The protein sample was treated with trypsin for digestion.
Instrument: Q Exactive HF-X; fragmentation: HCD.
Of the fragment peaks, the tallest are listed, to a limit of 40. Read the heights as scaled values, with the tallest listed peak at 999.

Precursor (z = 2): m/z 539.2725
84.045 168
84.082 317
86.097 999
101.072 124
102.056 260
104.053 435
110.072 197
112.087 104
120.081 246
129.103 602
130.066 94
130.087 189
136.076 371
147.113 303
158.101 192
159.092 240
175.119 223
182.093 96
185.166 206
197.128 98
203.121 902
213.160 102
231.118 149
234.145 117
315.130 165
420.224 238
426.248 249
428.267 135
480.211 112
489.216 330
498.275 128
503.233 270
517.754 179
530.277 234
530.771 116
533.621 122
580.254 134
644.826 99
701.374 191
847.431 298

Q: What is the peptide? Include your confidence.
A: MVDQAIWSK
P(correct): 99%

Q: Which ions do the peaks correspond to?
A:
86.10 → immonium L/I
203.12 → a2+
129.10 → y1-H2O+
104.05 → immonium M
84.08 → immonium K-NH3
147.11 → y1+
847.43 → y7+
159.09 → immonium W
420.22 → y3+
130.09 → y1-NH3+
84.05 → immonium Q-NH3
315.13 → internal DQA
231.12 → b2+
101.07 → immonium Q
234.15 → y2+

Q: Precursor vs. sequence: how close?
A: Calculation gives m/z 539.2735, hence an error of -1.9 ppm.

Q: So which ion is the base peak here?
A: The annotation at m/z 86.097 is immonium L/I, which stands for the immonium ion of leucine or isoleucine.